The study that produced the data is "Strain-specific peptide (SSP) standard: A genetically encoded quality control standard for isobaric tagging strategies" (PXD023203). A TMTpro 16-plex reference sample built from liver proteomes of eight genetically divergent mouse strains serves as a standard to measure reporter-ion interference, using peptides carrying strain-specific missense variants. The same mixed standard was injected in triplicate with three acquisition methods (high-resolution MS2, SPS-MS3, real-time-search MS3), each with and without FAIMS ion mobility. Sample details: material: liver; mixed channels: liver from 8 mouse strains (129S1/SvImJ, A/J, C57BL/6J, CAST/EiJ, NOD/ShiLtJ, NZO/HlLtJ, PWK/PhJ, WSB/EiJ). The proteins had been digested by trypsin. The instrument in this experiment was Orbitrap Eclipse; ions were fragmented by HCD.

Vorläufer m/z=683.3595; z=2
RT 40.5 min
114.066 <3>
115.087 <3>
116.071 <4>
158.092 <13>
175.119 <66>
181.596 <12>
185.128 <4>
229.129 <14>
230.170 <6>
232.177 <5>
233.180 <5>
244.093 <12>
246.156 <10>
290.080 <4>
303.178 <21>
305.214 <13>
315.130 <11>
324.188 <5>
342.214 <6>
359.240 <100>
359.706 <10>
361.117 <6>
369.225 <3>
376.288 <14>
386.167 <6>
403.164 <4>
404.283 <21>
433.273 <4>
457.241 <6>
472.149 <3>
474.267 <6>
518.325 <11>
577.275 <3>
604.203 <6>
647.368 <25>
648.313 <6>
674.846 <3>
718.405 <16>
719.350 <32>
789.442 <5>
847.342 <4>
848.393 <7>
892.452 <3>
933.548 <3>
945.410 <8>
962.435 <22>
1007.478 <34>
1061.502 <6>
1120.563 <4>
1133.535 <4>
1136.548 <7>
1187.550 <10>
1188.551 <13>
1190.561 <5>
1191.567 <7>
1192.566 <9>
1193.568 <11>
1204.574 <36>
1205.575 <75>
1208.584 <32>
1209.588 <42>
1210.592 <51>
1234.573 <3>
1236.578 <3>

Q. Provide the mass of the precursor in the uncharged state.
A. 1364.704 Da = 2 × (m/z − 1.00728).

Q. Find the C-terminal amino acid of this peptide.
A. That is arginine (R).

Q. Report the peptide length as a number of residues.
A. 10 amino acid residues.

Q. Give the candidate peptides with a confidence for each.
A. {"(tmtpro)-VNEAACDIAR": "almost certain"}

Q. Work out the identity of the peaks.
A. y(1)-NH3 = 158.092, y(1) = 175.119, int. IA = 185.128, y(2)-NH3 = 229.129, int. NE = 244.093, y(2) = 246.156, int. ACD = 290.080, tag ion = 305.214, int. NEA = 315.130, y(3)-NH3 = 342.214, y(3) = 359.240, int. AACD = 361.117, a(1) = 376.288, int. NEAA = 386.167, int. ACDI = 403.164, b(1) = 404.283, y(4)-NH3 = 457.241, y(4) = 474.267, b(2) = 518.325, y(5) = 577.275, b(3) = 647.368, y(6) = 648.313, prec-NH3^2 = 674.846, b(4) = 718.405, y(7) = 719.350, b(5) = 789.442, y(8) = 848.393, b(6) = 892.452, y(9)-NH3 = 945.410, y(9) = 962.435, b(7) = 1007.478, b(8) = 1120.563

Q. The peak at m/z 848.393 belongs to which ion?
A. The peak at m/z 848.393 belongs to y(8), i.e. the last 8 residues (EAACDIAR), charge 1+.

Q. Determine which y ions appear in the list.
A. y1, y2, y3, y4, y5, y6, y7, y8 and y9.